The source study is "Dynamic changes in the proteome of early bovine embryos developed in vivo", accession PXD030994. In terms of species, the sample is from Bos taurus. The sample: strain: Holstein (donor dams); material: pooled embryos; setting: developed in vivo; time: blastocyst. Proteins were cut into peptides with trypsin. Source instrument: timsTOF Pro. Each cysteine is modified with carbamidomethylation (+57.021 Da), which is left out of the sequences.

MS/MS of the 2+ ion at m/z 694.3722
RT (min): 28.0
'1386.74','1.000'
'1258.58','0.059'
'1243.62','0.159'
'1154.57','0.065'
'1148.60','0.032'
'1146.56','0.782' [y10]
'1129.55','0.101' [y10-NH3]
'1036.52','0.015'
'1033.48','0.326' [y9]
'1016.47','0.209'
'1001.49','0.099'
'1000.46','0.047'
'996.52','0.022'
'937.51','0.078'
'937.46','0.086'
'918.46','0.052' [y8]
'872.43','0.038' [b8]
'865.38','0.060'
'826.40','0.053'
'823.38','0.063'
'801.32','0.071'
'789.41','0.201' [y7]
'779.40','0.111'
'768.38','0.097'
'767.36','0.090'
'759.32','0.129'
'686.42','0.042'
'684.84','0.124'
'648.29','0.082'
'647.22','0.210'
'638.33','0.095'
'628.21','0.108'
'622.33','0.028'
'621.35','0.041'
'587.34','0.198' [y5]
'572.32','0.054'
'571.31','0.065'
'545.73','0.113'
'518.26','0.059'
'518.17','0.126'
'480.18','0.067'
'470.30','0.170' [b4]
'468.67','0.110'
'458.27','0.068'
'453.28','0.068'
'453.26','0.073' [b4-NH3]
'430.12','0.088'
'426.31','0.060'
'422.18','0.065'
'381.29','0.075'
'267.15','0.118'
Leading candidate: LKIDESDAQIQK
Match confidence: confident, 99%
Formula: C59H102N16O22
Calculated mass: 1386.7355 Da
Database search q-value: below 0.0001
Protein match: NACHT domain-containing protein (A0A3Q1MRD1)
Protein positions: 691-702
Precursor neutral mass: 1386.730 Da